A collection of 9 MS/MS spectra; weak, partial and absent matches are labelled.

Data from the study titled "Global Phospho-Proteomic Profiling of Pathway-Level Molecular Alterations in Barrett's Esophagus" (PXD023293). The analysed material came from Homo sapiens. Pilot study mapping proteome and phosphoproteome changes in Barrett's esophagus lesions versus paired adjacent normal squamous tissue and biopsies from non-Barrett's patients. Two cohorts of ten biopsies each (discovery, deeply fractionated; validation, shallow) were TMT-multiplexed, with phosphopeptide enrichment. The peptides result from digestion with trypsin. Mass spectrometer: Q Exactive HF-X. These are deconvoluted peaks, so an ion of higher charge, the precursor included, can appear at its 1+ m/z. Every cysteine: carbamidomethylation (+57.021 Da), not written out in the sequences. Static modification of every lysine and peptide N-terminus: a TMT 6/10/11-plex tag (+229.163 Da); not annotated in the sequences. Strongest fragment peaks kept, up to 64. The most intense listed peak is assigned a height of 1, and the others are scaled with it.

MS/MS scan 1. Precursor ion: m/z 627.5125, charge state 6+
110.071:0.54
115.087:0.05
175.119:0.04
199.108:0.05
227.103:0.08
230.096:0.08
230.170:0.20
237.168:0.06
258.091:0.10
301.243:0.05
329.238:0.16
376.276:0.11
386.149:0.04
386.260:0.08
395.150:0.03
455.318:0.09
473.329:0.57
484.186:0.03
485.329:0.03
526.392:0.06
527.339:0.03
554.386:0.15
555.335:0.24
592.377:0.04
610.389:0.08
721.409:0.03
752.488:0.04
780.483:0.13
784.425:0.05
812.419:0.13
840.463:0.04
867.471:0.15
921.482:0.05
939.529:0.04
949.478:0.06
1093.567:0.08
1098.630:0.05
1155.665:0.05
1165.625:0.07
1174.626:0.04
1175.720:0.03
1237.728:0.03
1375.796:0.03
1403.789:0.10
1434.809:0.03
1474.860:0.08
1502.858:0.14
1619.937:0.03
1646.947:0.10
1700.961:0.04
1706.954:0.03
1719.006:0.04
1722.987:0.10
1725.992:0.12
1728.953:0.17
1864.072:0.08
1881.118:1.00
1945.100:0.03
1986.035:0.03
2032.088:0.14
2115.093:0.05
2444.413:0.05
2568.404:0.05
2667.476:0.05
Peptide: VPEPCHPKVPEPCQPKVPEPCHPK (0.99)
PTMs: only the fixed ones; Elemental formula: C157[13C]16H275N39[15N]4O43S3; Calculated mass: 3759.0234 Da; Explained intensity: 68%; Cleavages seen: 15 of 23
Annotated peaks:
110.071:0.54 imm H
115.087:0.05 none
175.119:0.04 none
199.108:0.05 int. PE-CO
227.103:0.08 int. PE
230.096:0.08 int. PC-CO
230.170:0.20 whole tag
237.168:0.06 y2^2
258.091:0.10 int. PC
301.243:0.05 a1
329.238:0.16 b1
376.276:0.11 y1
386.149:0.04 int. PCQ
386.260:0.08 none
395.150:0.03 int. PCH
455.318:0.09 y2-H2O
473.329:0.57 y2
484.186:0.03 int. PEPC
485.329:0.03 none
526.392:0.06 none
527.339:0.03 a3
554.386:0.15 int. PKV
555.335:0.24 b3
592.377:0.04 y3-H2O
610.389:0.08 y3
721.409:0.03 none
752.488:0.04 none
780.483:0.13 int. PKVPE
784.425:0.05 a5
812.419:0.13 b5
840.463:0.04 int. PCQPK
867.471:0.15 y5
921.482:0.05 a6
939.529:0.04 int. PCQPKV
949.478:0.06 b6
1093.567:0.08 y7
1098.630:0.05 none
1155.665:0.05 none
1165.625:0.07 none
1174.626:0.04 y8-H2O
1175.720:0.03 none
1237.728:0.03 none
1375.796:0.03 a8
1403.789:0.10 b8
1434.809:0.03 none
1474.860:0.08 a9
1502.858:0.14 b9
1619.937:0.03 none
1646.947:0.10 y10
1700.961:0.04 a11
1706.954:0.03 none
1719.006:0.04 none
1722.987:0.10 none
1725.992:0.12 none
1728.953:0.17 b11
1864.072:0.08 none
1881.118:1.00 none
1945.100:0.03 none
1986.035:0.03 b13
2032.088:0.14 y13
2115.093:0.05 none
2444.413:0.05 none
2568.404:0.05 b16
2667.476:0.05 b17

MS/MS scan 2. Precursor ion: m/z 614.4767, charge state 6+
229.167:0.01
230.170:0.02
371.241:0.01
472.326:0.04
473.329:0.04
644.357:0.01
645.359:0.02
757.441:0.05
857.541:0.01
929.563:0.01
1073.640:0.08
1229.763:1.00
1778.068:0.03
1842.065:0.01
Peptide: EGTCPEAPTDECKPVKWCALSHHER (0.60) / other (0.40)
Annotated peaks:
229.167:0.01 none
230.170:0.02 whole tag
371.241:0.01 none
472.326:0.04 none
473.329:0.04 none
644.357:0.01 none
645.359:0.02 none
757.441:0.05 none
857.541:0.01 none
929.563:0.01 none
1073.640:0.08 none
1229.763:1.00 none
1778.068:0.03 none
1842.065:0.01 none

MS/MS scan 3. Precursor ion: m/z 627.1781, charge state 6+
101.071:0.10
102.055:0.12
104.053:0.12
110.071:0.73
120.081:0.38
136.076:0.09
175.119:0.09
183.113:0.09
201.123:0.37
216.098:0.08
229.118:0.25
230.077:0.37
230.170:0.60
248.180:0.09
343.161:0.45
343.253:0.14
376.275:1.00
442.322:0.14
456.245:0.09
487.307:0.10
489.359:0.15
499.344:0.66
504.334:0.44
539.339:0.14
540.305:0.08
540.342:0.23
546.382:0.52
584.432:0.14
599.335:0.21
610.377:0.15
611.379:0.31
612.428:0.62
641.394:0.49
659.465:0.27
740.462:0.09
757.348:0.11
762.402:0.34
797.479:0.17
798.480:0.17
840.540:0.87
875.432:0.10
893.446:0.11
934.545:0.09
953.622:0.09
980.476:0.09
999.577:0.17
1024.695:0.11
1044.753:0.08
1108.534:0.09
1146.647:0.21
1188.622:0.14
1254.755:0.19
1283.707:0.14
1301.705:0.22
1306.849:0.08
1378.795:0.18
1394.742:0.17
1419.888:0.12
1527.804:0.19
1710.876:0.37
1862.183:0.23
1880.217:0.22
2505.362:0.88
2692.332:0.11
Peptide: LVGILDILDEENRLPQPSDQHFTSAVHQK (0.99)
PTMs: only the fixed ones; Elemental formula: C161[13C]8H271N43[15N]2O51; Calculated mass: 3757.0205 Da; Explained intensity: 53%; Cleavages seen: 15 of 28
Annotated peaks:
101.071:0.10 imm Q
102.055:0.12 imm E
104.053:0.12 none
110.071:0.73 imm H
120.081:0.38 imm F
136.076:0.09 none
175.119:0.09 none
183.113:0.09 none
201.123:0.37 int. LD-CO
216.098:0.08 none
229.118:0.25 int. LD
230.077:0.37 none
230.170:0.60 whole tag
248.180:0.09 none
343.161:0.45 none
343.253:0.14 b1
376.275:1.00 y1
442.322:0.14 b2
456.245:0.09 none
487.307:0.10 y2-NH3
489.359:0.15 none
499.344:0.66 b3
504.334:0.44 y2
539.339:0.14 none
540.305:0.08 none
540.342:0.23 none
546.382:0.52 none
584.432:0.14 a4
599.335:0.21 none
610.377:0.15 none
611.379:0.31 none
612.428:0.62 b4
641.394:0.49 y3
659.465:0.27 none
740.462:0.09 y4
757.348:0.11 none
762.402:0.34 none
797.479:0.17 none
798.480:0.17 none
840.540:0.87 b6
875.432:0.10 none
893.446:0.11 none
934.545:0.09 none
953.622:0.09 b7
980.476:0.09 none
999.577:0.17 y7
1024.695:0.11 none
1044.753:0.08 none
1108.534:0.09 none
1146.647:0.21 y8
1188.622:0.14 none
1254.755:0.19 none
1283.707:0.14 y9
1301.705:0.22 none
1306.849:0.08 none
1378.795:0.18 none
1394.742:0.17 y10-NH3
1419.888:0.12 none
1527.804:0.19 none
1710.876:0.37 y13
1862.183:0.23 none
1880.217:0.22 none
2505.362:0.88 none
2692.332:0.11 y21

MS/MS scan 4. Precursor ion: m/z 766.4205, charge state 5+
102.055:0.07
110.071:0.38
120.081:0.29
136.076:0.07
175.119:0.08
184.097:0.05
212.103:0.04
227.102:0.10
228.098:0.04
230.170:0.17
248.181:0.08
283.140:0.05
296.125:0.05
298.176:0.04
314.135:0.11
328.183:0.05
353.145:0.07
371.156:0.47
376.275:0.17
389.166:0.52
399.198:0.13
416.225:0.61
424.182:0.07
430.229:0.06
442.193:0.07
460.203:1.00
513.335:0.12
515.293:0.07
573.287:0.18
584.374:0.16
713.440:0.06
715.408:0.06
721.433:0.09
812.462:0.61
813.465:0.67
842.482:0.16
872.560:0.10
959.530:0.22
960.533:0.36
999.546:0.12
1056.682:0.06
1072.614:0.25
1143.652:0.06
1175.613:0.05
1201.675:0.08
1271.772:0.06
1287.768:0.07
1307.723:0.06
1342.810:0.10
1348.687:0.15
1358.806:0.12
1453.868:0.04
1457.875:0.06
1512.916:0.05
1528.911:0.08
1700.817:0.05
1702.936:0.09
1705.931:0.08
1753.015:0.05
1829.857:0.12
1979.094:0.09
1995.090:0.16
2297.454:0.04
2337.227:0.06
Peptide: KVADALTNAVAHVDDM(ox)PNALSALSDLHAHK (0.90)
PTMs: oxidation on M16; Elemental formula: C158[13C]12H278N43[15N]3O51S; Calculated mass: 3827.0608 Da; Explained intensity: 18%; Cleavages seen: 13 of 29
Annotated peaks:
102.055:0.07 none
110.071:0.38 imm H
120.081:0.29 none
136.076:0.07 none
175.119:0.08 none
184.097:0.05 none
212.103:0.04 none
227.102:0.10 none
228.098:0.04 none
230.170:0.17 whole tag
248.181:0.08 none
283.140:0.05 none
296.125:0.05 none
298.176:0.04 none
314.135:0.11 none
328.183:0.05 none
353.145:0.07 none
371.156:0.47 none
376.275:0.17 y1
389.166:0.52 none
399.198:0.13 none
416.225:0.61 none
424.182:0.07 none
430.229:0.06 none
442.193:0.07 none
460.203:1.00 none
513.335:0.12 y2
515.293:0.07 none
573.287:0.18 none
584.374:0.16 y3
713.440:0.06 none
715.408:0.06 none
721.433:0.09 y4
812.462:0.61 none
813.465:0.67 none
842.482:0.16 none
872.560:0.10 b4
959.530:0.22 none
960.533:0.36 none
999.546:0.12 none
1056.682:0.06 b6
1072.614:0.25 none
1143.652:0.06 none
1175.613:0.05 none
1201.675:0.08 none
1271.772:0.06 b8
1287.768:0.07 none
1307.723:0.06 y10
1342.810:0.10 b9
1348.687:0.15 none
1358.806:0.12 none
1453.868:0.04 none
1457.875:0.06 none
1512.916:0.05 b11
1528.911:0.08 none
1700.817:0.05 none
1702.936:0.09 y14
1705.931:0.08 none
1753.015:0.05 none
1829.857:0.12 none
1979.094:0.09 b15
1995.090:0.16 none
2297.454:0.04 none
2337.227:0.06 b18

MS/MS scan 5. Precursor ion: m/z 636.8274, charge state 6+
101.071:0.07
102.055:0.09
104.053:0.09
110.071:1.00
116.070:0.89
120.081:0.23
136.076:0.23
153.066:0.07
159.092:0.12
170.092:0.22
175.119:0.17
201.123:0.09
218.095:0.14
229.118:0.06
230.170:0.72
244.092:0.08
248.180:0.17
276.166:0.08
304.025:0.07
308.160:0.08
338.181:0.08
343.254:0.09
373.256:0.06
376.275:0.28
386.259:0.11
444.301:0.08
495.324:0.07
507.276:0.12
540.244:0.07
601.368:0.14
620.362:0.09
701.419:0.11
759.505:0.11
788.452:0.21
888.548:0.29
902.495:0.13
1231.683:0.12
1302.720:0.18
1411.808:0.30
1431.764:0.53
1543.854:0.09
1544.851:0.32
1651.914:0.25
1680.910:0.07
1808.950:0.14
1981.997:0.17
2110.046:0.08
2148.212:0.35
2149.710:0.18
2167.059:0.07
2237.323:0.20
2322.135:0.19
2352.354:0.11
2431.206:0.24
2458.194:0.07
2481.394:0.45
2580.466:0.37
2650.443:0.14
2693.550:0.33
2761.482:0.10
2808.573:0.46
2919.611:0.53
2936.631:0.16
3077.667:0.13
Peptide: LTWASHEKMHEGDEGPGHHHKPGLGEGTP (0.90)
PTMs: only the fixed ones; Elemental formula: C159[13C]12H258N45[15N]3O49S; Calculated mass: 3814.9207 Da; Explained intensity: 32%; Cleavages seen: 10 of 28
Annotated peaks:
101.071:0.07 none
102.055:0.09 imm E
104.053:0.09 imm M
110.071:1.00 imm H
116.070:0.89 y1
120.081:0.23 none
136.076:0.23 none
153.066:0.07 none
159.092:0.12 imm W
170.092:0.22 none
175.119:0.17 none
201.123:0.09 none
218.095:0.14 none
229.118:0.06 none
230.170:0.72 whole tag
244.092:0.08 int. GEG
248.180:0.17 none
276.166:0.08 none
304.025:0.07 none
308.160:0.08 none
338.181:0.08 none
343.254:0.09 b1
373.256:0.06 none
376.275:0.28 none
386.259:0.11 none
444.301:0.08 b2
495.324:0.07 none
507.276:0.12 none
540.244:0.07 none
601.368:0.14 none
620.362:0.09 none
701.419:0.11 b4
759.505:0.11 none
788.452:0.21 b5
888.548:0.29 none
902.495:0.13 none
1231.683:0.12 none
1302.720:0.18 none
1411.808:0.30 b8
1431.764:0.53 none
1543.854:0.09 none
1544.851:0.32 none
1651.914:0.25 none
1680.910:0.07 none
1808.950:0.14 b11
1981.997:0.17 none
2110.046:0.08 b14
2148.212:0.35 none
2149.710:0.18 none
2167.059:0.07 b15
2237.323:0.20 none
2322.135:0.19 none
2352.354:0.11 none
2431.206:0.24 none
2458.194:0.07 b18
2481.394:0.45 none
2580.466:0.37 none
2650.443:0.14 none
2693.550:0.33 none
2761.482:0.10 none
2808.573:0.46 none
2919.611:0.53 none
2936.631:0.16 none
3077.667:0.13 none

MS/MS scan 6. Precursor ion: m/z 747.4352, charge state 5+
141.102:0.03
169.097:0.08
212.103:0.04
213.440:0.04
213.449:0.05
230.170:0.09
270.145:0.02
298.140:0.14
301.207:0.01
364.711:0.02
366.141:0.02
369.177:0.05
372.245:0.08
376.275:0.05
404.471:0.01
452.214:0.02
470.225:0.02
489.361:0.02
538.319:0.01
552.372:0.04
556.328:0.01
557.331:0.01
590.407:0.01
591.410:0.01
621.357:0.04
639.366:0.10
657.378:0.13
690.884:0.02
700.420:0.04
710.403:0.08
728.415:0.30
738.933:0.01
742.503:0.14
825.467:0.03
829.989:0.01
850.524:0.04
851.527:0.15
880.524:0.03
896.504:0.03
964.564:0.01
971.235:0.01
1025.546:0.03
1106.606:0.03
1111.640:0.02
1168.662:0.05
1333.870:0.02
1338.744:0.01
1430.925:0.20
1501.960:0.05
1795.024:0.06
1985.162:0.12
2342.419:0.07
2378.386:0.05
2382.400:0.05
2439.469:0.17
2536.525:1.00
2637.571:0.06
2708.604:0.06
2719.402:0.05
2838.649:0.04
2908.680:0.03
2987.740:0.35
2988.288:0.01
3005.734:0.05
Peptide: AAPSTAPAEATPPKPGEAEAPPKHPGVLK (0.99)
PTMs: only the fixed ones; Elemental formula: C158[13C]16H282N38[15N]4O47; Calculated mass: 3732.1386 Da; Explained intensity: 83%; Cleavages seen: 20 of 28
Annotated peaks:
141.102:0.03 int. AP-CO
169.097:0.08 int. AP
212.103:0.04 none
213.440:0.04 none
213.449:0.05 none
230.170:0.09 whole tag
270.145:0.02 int. TAP
298.140:0.14 int. PAE
301.207:0.01 b1
364.711:0.02 none
366.141:0.02 none
369.177:0.05 int. APAE
372.245:0.08 b2
376.275:0.05 y1
404.471:0.01 none
452.214:0.02 none
470.225:0.02 int. PAEAT
489.361:0.02 y2
538.319:0.01 b4-H2O
552.372:0.04 int. PPK
556.328:0.01 b4
557.331:0.01 none
590.407:0.01 none
591.410:0.01 none
621.357:0.04 none
639.366:0.10 b5-H2O
657.378:0.13 b5
690.884:0.02 none
700.420:0.04 a6
710.403:0.08 b6-H2O
728.415:0.30 b6
738.933:0.01 none
742.503:0.14 y5
825.467:0.03 b7
829.989:0.01 none
850.524:0.04 none
851.527:0.15 y12^2
880.524:0.03 none
896.504:0.03 b8
964.564:0.01 none
971.235:0.01 none
1025.546:0.03 b9
1106.606:0.03 none
1111.640:0.02 none
1168.662:0.05 none
1333.870:0.02 y8
1338.744:0.01 none
1430.925:0.20 y9
1501.960:0.05 y10
1795.024:0.06 none
1985.162:0.12 y15
2342.419:0.07 y16
2378.386:0.05 none
2382.400:0.05 none
2439.469:0.17 y17
2536.525:1.00 y18
2637.571:0.06 y19
2708.604:0.06 y20
2719.402:0.05 none
2838.649:0.04 none
2908.680:0.03 y22
2987.740:0.35 y23-H2O
2988.288:0.01 none
3005.734:0.05 y23

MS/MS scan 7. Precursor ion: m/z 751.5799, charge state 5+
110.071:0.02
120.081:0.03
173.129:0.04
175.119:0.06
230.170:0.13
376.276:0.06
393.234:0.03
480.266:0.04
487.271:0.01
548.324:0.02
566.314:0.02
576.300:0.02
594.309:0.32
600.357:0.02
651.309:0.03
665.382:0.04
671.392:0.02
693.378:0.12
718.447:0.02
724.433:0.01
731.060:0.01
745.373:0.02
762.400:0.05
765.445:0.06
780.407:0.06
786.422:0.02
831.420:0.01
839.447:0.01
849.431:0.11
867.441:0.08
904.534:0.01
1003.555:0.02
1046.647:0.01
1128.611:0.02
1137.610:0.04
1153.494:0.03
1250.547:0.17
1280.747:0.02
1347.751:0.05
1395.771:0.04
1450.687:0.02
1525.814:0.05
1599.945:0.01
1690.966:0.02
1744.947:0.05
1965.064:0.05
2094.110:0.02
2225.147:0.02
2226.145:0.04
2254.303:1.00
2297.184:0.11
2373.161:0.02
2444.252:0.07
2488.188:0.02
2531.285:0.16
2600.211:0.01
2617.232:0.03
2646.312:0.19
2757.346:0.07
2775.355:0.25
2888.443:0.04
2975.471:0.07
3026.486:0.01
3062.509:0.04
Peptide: YSNVSSIEDSFAMEKKPPCGSTPYSER (0.99)
PTMs: only the fixed ones; Elemental formula: C155[13C]12H260N37[15N]3O53S2; Calculated mass: 3752.8634 Da; Explained intensity: 36%; Cleavages seen: 13 of 26
Annotated peaks:
110.071:0.02 none
120.081:0.03 imm F
173.129:0.04 none
175.119:0.06 y1
230.170:0.13 whole tag
376.276:0.06 none
393.234:0.03 b1
480.266:0.04 b2
487.271:0.01 none
548.324:0.02 none
566.314:0.02 a3
576.300:0.02 b3-H2O
594.309:0.32 b3
600.357:0.02 none
651.309:0.03 y5
665.382:0.04 a4
671.392:0.02 none
693.378:0.12 b4
718.447:0.02 none
724.433:0.01 none
731.060:0.01 none
745.373:0.02 none
762.400:0.05 b5-H2O
765.445:0.06 none
780.407:0.06 b5
786.422:0.02 none
831.420:0.01 none
839.447:0.01 a6
849.431:0.11 b6-H2O
867.441:0.08 b6
904.534:0.01 none
1003.555:0.02 none
1046.647:0.01 none
1128.611:0.02 none
1137.610:0.04 none
1153.494:0.03 y10
1250.547:0.17 y11
1280.747:0.02 none
1347.751:0.05 none
1395.771:0.04 none
1450.687:0.02 none
1525.814:0.05 none
1599.945:0.01 none
1690.966:0.02 none
1744.947:0.05 none
1965.064:0.05 y13
2094.110:0.02 y14
2225.147:0.02 y15
2226.145:0.04 y15 iso1
2254.303:1.00 none
2297.184:0.11 none
2373.161:0.02 none
2444.252:0.07 none
2488.188:0.02 none
2531.285:0.16 none
2600.211:0.01 none
2617.232:0.03 none
2646.312:0.19 none
2757.346:0.07 y20-NH3
2775.355:0.25 none
2888.443:0.04 none
2975.471:0.07 none
3026.486:0.01 none
3062.509:0.04 none

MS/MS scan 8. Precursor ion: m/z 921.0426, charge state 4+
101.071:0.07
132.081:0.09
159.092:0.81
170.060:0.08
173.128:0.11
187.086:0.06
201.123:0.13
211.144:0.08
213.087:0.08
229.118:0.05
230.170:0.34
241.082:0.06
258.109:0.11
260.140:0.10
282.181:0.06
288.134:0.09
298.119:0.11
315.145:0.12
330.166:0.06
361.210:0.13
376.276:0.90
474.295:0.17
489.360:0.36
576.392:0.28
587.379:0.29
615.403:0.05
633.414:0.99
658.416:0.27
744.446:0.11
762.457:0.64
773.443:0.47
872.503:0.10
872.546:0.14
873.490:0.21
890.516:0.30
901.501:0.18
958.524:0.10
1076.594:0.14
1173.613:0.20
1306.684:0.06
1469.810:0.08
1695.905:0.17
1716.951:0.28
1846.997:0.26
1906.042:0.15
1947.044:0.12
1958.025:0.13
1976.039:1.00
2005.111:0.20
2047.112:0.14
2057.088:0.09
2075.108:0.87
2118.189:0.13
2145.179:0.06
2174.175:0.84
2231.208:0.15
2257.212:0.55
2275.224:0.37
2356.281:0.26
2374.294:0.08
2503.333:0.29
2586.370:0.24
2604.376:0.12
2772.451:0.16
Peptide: GIPMEKEPEPEPIVLPSVVPLVPAGTVAK (0.90)
PTMs: only the fixed ones; Elemental formula: C162[13C]12H289N34[15N]3O46S; Calculated mass: 3680.1447 Da; Explained intensity: 14%; Cleavages seen: 7 of 28
Annotated peaks:
101.071:0.07 none
132.081:0.09 none
159.092:0.81 none
170.060:0.08 none
173.128:0.11 none
187.086:0.06 none
201.123:0.13 none
211.144:0.08 none
213.087:0.08 none
229.118:0.05 none
230.170:0.34 whole tag
241.082:0.06 none
258.109:0.11 none
260.140:0.10 none
282.181:0.06 none
288.134:0.09 none
298.119:0.11 none
315.145:0.12 none
330.166:0.06 none
361.210:0.13 none
376.276:0.90 y1
474.295:0.17 none
489.360:0.36 none
576.392:0.28 none
587.379:0.29 none
615.403:0.05 none
633.414:0.99 none
658.416:0.27 none
744.446:0.11 none
762.457:0.64 none
773.443:0.47 none
872.503:0.10 none
872.546:0.14 y7
873.490:0.21 none
890.516:0.30 none
901.501:0.18 none
958.524:0.10 none
1076.594:0.14 none
1173.613:0.20 none
1306.684:0.06 none
1469.810:0.08 b9
1695.905:0.17 b11
1716.951:0.28 none
1846.997:0.26 none
1906.042:0.15 b13
1947.044:0.12 none
1958.025:0.13 none
1976.039:1.00 none
2005.111:0.20 b14
2047.112:0.14 none
2057.088:0.09 none
2075.108:0.87 none
2118.189:0.13 b15
2145.179:0.06 none
2174.175:0.84 none
2231.208:0.15 none
2257.212:0.55 none
2275.224:0.37 none
2356.281:0.26 none
2374.294:0.08 none
2503.333:0.29 none
2586.370:0.24 none
2604.376:0.12 none
2772.451:0.16 none

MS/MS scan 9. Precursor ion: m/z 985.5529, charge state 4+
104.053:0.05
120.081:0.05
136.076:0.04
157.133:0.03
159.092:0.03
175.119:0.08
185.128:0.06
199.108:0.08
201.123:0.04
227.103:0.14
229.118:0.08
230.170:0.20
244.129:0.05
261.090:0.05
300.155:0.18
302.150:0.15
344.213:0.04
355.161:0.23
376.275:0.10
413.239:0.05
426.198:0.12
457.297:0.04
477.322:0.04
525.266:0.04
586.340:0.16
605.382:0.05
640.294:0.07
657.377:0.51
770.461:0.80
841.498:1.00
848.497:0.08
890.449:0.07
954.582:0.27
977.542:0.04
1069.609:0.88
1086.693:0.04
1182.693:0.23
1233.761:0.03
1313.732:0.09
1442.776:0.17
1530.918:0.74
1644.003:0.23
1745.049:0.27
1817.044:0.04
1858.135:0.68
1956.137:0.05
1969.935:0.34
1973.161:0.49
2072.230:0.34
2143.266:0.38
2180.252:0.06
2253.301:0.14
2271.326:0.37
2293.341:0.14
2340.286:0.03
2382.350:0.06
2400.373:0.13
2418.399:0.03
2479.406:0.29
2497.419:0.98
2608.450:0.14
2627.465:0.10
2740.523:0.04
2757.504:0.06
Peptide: NLEALALDLMEPEQAVDLTLPKVEAMNKR (0.99)
PTMs: only the fixed ones; Elemental formula: C165[13C]12H299N40[15N]3O52S2; Calculated mass: 3938.1829 Da; Explained intensity: 89%; Cleavages seen: 23 of 28
Annotated peaks:
104.053:0.05 imm M
120.081:0.05 none
136.076:0.04 none
157.133:0.03 int. AL-CO
159.092:0.03 none
175.119:0.08 y1
185.128:0.06 int. AL
199.108:0.08 int. EP-CO
201.123:0.04 int. LD-CO
227.103:0.14 int. EP
229.118:0.08 int. LD
230.170:0.20 whole tag
244.129:0.05 none
261.090:0.05 int. ME
300.155:0.18 int. ALD
302.150:0.15 none
344.213:0.04 b1
355.161:0.23 int. PEQ
376.275:0.10 none
413.239:0.05 int. LALD
426.198:0.12 int. PEQA
457.297:0.04 b2
477.322:0.04 none
525.266:0.04 int. PEQAV
586.340:0.16 b3
605.382:0.05 none
640.294:0.07 int. PEQAVD
657.377:0.51 b4
770.461:0.80 b5
841.498:1.00 b6
848.497:0.08 y5
890.449:0.07 none
954.582:0.27 b7
977.542:0.04 y6
1069.609:0.88 b8
1086.693:0.04 none
1182.693:0.23 b9
1233.761:0.03 none
1313.732:0.09 b10
1442.776:0.17 b11
1530.918:0.74 y9
1644.003:0.23 y10
1745.049:0.27 y11
1817.044:0.04 none
1858.135:0.68 y12
1956.137:0.05 y13-NH3
1969.935:0.34 none
1973.161:0.49 y13
2072.230:0.34 y14
2143.266:0.38 y15
2180.252:0.06 none
2253.301:0.14 y16-H2O
2271.326:0.37 y16
2293.341:0.14 none
2340.286:0.03 none
2382.350:0.06 y17-H2O
2400.373:0.13 y17
2418.399:0.03 none
2479.406:0.29 y18-H2O
2497.419:0.98 y18
2608.450:0.14 y19-H2O
2627.465:0.10 none
2740.523:0.04 none
2757.504:0.06 y20